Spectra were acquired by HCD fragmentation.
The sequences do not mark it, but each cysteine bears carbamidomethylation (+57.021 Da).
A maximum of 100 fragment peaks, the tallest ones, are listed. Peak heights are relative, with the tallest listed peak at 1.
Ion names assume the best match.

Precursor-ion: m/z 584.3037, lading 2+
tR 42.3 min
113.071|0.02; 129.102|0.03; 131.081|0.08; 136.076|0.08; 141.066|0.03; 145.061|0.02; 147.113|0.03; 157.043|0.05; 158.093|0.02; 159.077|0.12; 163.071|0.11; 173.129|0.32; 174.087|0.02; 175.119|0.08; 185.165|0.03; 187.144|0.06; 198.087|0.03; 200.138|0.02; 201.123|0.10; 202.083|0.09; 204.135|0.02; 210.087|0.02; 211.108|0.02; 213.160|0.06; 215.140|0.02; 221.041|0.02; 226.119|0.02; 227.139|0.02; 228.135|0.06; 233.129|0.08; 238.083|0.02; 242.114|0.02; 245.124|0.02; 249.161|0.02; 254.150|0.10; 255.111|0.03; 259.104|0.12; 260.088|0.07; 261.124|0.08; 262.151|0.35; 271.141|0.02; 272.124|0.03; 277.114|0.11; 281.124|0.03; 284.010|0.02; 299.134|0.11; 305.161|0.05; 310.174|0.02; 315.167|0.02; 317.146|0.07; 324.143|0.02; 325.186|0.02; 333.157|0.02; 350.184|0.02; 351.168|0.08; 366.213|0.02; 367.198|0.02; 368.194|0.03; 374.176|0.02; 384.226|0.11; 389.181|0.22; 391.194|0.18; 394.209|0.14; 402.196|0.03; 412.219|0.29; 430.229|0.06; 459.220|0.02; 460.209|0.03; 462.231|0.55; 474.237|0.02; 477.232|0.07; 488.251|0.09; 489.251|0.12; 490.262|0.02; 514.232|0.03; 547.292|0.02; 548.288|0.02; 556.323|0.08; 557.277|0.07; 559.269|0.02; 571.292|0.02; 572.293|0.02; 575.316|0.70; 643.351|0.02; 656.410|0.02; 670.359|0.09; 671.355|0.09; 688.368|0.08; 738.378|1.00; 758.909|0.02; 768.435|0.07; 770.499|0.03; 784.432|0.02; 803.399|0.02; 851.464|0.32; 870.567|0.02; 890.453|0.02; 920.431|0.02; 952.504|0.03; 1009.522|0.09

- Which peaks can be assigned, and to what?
  y1 (175.119); y2 (262.151); y3 (391.194); y4 (462.231); y5 (575.316); y6 (738.378); y7 (851.464); y8 (952.504); b2 (159.077); b4 (317.146); b5 (430.229); y1-17 (158.093); y2-17 (245.124); b2-18 (141.066); b3-18 (198.087); b4-18 (299.134); b5-18 (412.219); b7-18 (688.368); a2 (131.081); int TL-28 (187.144); int TL (215.140); int YIAE (477.232); imm Y (136.076)

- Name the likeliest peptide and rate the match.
  GTGTLYIAESR
Est. probability: 0.99

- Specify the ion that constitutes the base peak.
  Assignment for m/z 738.378: y6, i.e. the last 6 residues (YIAESR), charge 1+.

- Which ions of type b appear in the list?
  b2, b4 and b5.